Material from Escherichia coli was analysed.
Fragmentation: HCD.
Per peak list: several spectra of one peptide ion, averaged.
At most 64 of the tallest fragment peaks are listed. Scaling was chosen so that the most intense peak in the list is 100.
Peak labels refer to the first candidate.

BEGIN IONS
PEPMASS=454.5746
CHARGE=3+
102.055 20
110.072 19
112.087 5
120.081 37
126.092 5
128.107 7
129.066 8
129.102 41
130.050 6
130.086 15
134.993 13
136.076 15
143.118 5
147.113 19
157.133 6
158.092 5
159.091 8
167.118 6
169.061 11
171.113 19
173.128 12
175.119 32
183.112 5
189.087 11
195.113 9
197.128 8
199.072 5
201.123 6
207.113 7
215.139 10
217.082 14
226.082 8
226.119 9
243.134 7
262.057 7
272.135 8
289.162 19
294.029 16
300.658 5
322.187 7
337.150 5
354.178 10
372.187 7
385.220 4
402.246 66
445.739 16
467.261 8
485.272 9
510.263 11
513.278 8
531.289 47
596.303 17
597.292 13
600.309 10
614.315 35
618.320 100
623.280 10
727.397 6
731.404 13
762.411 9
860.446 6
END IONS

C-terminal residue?
Arginine, written R.

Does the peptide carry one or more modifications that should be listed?
No, nothing to report.

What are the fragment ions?
- y5, 618.320
- y3, 402.246
- y4, 531.289
- y1, 175.119
- a1, 102.055
- y2, 289.162
- internal SE, 217.082
- y6, 731.404
- internal IS-CO, 173.128
- internal SE-CO, 189.087
- y5-H2O, 600.309
- a2, 215.139
- y2-NH3, 272.135
- y4-H2O, 513.278
- b2, 243.134
- internal IS, 201.123
- y7, 860.446
- y5-H2O²⁺, 300.658
- y1-NH3, 158.092
- internal SE-H2O, 199.072
- internal IS-H2O, 183.112
- immonium R-NH3, 112.087
- y3-NH3, 385.220

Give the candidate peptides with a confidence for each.
EIKMEISELNR
Match probability: 0.99

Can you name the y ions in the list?
y1, y2, y3, y4, y5, y6 and y7.

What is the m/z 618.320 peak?
The signal at m/z 618.320 is annotated y5: the last 5 residues (SELNR), charge 1+.

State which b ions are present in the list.
b2.

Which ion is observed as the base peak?
mz=618.320; ion=y5; description=the last 5 residues (SELNR), charge 1+